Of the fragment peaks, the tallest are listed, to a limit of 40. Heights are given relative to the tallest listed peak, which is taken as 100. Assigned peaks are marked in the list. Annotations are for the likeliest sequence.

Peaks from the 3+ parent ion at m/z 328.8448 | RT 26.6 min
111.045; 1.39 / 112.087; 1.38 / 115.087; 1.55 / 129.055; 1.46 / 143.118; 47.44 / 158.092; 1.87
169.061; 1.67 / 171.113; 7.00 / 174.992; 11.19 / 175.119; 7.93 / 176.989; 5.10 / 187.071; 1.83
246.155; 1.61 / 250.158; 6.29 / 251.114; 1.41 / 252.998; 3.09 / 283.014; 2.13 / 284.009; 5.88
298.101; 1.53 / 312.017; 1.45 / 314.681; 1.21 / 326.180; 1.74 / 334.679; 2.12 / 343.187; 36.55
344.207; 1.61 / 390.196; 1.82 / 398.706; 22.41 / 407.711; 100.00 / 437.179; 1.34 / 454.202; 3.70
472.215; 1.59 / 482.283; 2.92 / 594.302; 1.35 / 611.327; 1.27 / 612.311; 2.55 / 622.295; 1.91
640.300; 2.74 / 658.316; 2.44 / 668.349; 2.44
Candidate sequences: not identified

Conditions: Material from Homo sapiens was analysed. Fragmented using HCD.